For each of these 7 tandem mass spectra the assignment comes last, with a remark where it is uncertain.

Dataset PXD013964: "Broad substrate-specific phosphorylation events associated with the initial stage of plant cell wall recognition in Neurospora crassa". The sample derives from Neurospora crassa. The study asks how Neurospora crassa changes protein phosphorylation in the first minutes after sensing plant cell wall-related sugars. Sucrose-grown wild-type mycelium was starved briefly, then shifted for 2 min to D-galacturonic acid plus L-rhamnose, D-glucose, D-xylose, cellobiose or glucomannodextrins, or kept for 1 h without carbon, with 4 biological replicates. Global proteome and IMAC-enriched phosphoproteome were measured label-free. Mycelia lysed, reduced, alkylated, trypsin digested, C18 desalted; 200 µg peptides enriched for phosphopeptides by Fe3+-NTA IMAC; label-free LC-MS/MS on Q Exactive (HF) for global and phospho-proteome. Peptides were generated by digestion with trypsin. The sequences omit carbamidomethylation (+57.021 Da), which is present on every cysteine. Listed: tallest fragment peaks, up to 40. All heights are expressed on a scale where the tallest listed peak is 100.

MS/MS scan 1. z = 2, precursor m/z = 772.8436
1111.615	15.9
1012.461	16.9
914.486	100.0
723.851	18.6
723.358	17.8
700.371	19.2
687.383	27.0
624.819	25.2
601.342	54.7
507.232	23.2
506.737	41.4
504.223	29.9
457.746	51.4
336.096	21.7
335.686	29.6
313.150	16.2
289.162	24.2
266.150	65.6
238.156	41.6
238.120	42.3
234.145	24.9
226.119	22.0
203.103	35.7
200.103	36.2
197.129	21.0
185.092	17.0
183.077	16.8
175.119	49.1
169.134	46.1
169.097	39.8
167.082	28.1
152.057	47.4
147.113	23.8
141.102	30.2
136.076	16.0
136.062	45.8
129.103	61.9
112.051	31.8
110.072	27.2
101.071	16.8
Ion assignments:
175.119  y1
289.162  y3
601.342  y6
1012.461  y9
506.737  y9^2+
169.097  b2
336.096  b3
335.686  y7-98^2+
914.486  y9-98
457.746  y9-98^2+
238.120  b3-98
141.102  a2
723.358  parent-98^2+
Candidate sequences:
1. APS[Phospho]PVPFS[Phospho]PSKGGR as its M+1 isotope: 90%
Mods: phosphorylation on S3 and phosphorylation on S8 | Calculated mass: 1542.6633 Da

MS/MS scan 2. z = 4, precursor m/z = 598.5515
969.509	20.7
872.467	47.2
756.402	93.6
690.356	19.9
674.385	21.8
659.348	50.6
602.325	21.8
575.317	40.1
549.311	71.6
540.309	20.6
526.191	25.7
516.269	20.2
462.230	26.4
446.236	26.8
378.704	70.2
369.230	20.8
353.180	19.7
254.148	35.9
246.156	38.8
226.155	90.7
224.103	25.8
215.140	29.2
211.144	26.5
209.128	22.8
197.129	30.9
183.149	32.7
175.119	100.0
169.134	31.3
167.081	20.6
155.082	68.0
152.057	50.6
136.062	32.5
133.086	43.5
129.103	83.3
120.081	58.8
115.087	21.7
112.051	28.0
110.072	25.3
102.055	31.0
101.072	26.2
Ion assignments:
175.119  y1
246.156  y2
602.325  y6
659.348  y7
756.402  y8
378.704  y8^2+
224.103  b3-98
254.148  internal PGV
102.055  immonium E
Candidate sequences:
1. GS[Phospho]PPPPETPIVEPGVVPGGGIEAR as its M+2 isotope: 50%
2. GSPPPPET[Phospho]PIVEPGVVPGGGIEAR as its M+2 isotope: 35%

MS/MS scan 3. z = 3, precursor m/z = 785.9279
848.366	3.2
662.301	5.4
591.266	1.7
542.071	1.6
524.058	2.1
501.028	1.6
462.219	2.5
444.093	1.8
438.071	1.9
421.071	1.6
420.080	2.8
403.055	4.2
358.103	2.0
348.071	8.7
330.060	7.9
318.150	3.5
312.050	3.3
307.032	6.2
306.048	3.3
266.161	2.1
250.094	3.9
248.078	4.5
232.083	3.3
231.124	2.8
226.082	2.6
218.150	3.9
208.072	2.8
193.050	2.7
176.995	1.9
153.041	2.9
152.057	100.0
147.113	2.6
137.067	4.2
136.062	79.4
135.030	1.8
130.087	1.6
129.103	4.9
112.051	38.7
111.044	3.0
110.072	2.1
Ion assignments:
147.113  y1
218.150  y2
462.219  y4
591.266  y5
662.301  y6
848.366  y8
266.161  b2
129.103  y1-18
130.087  y1-17
110.072  immonium H
Candidate sequences:
1. KHHAES[Phospho]SSS[Phospho]S[Phospho]DDGEAEDEAK: 10%
2. KHHAES[Phospho]SS[Phospho]SS[Phospho]DDGEAEDEAK: 10%
3. KHHAESS[Phospho]SS[Phospho]S[Phospho]DDGEAEDEAK: 10%
4. KHHAES[Phospho]S[Phospho]SSS[Phospho]DDGEAEDEAK: 10%

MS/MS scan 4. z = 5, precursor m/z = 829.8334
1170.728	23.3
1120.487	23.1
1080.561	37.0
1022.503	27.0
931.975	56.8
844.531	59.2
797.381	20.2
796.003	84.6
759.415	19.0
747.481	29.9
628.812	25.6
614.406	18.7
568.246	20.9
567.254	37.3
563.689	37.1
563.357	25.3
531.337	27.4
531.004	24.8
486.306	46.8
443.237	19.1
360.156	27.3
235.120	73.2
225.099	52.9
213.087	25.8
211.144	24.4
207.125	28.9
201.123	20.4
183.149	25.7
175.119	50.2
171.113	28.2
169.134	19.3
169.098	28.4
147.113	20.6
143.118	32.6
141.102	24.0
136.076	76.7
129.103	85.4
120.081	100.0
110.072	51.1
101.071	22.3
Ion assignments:
175.119  y1
486.306  y4
614.406  y5
1170.728  y11
747.481  y14^2+
796.003  y15^2+
531.004  y15^3+
844.531  y16^2+
563.357  y16^3+
567.254  b5-18
568.246  b5-17
101.071  a1
141.102  internal AP-28
169.098  internal AP
183.149  internal PL-28
201.123  internal SL
211.144  internal PL
213.087  internal PD
360.156  internal FPD
110.072  immonium H
120.081  immonium F
136.076  immonium Y
531.337  y15^3+ iso1
563.689  y16^3+ iso1
Candidate sequences:
1. QPFPDPPSAQYSLVDHQS[Phospho]PVNAPPPLIASSVVLKPITR as its M+2 isotope: 30%
2. QPFPDPPSAQY[Phospho]SLVDHQSPVNAPPPLIASSVVLKPITR as its M+2 isotope: 15%
3. QPFPDPPSAQYS[Phospho]LVDHQSPVNAPPPLIASSVVLKPITR as its M+2 isotope: 10%
4. QPFPDPPS[Phospho]AQYSLVDHQSPVNAPPPLIASSVVLKPITR as its M+2 isotope: 5%

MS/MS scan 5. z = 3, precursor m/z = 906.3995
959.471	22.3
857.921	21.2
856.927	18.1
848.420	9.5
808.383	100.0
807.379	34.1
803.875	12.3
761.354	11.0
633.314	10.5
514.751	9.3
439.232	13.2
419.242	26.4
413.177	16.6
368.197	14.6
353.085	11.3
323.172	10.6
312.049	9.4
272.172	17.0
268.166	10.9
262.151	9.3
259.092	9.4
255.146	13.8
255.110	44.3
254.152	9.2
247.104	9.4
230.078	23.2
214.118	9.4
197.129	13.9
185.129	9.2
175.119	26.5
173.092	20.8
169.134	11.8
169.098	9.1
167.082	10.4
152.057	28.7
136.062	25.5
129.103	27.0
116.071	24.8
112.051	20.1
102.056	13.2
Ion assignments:
175.119  y1
262.151  y2
633.314  y5
959.471  y8
353.085  b3
514.751  y9-98^2+
255.110  b3-98
368.197  b4-98
439.232  b5-98
413.177  internal PSNN
Candidate sequences:
1. GNT[Phospho]LASIASVPSNNPSS[Phospho]PTQSHFSR as its M+1 isotope: 55%
2. GNTLASIASVPSNNPS[Phospho]S[Phospho]PTQSHFSR as its M+1 isotope: 10%
3. GNTLASIAS[Phospho]VPSNNPSS[Phospho]PTQSHFSR as its M+1 isotope: 5%
4. GNTLASIASVPS[Phospho]NNPSS[Phospho]PTQSHFSR as its M+1 isotope: 5%

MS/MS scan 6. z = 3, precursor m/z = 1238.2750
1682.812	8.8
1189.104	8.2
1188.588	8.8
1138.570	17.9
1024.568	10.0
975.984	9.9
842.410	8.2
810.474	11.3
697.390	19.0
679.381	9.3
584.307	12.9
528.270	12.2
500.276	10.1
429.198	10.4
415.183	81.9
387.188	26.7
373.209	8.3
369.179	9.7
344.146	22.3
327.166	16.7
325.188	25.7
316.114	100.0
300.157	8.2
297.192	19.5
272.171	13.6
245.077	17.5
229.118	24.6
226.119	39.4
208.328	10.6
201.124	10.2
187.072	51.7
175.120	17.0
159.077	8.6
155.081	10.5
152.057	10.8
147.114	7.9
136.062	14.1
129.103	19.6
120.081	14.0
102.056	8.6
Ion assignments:
147.114  y1
187.072  b2
316.114  b3
415.183  b4
528.270  b5
129.103  y1-18
1024.568  y10-98
1682.812  y16-98
1138.570  y22-98^2+
159.077  a2
387.188  a4
500.276  a5
226.119  internal PGA
325.188  internal PGAV
327.166  internal PQT
344.146  internal DEV
373.209  internal STAL
102.056  immonium E
Candidate sequences:
1. ADEVIPGAVSTALLPQTPVAPESESEPSRPAT[Phospho]ATNK as its M+2 isotope: 20%
2. ADEVIPGAVSTALLPQTPVAPESESEPS[Phospho]RPATATNK as its M+2 isotope: 20%
3. ADEVIPGAVSTALLPQTPVAPESESEPSRPATAT[Phospho]NK as its M+2 isotope: 10%
4. ADEVIPGAVSTALLPQTPVAPESES[Phospho]EPSRPATATNK as its M+2 isotope: 5%

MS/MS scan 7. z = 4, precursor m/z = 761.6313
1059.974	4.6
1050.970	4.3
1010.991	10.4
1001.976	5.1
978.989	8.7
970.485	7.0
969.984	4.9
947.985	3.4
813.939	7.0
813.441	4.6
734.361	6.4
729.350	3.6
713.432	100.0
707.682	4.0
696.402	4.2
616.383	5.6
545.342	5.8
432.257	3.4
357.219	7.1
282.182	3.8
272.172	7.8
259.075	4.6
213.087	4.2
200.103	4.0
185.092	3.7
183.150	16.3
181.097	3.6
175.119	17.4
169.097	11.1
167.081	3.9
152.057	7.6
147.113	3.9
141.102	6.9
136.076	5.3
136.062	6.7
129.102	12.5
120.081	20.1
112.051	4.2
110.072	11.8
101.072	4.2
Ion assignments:
175.119  y1
432.257  y4
545.342  y5
616.383  y6
713.432  y7
357.219  y7^2+
734.361  b12^2+
1059.974  b18^2+
696.402  y7-17
213.087  b2-64
259.075  b2-18
1010.991  b18-98^2+
1050.970  b18-18^2+
141.102  internal PA-28
167.081  internal PS-18
169.097  internal PA
185.092  internal PS
282.182  internal IPA
101.072  immonium Q
110.072  immonium H
Candidate sequences:
1. EM[Oxidation]QQTSRPLSHRPSVS[Phospho]SNPIPALSVAR as its M+2 isotope: 35%
2. EM[Oxidation]QQTSRPLSHRPS[Phospho]VSSNPIPALSVAR as its M+2 isotope: 25%
3. EM[Oxidation]QQTSRPLSHRPSVSS[Phospho]NPIPALSVAR as its M+2 isotope: 20%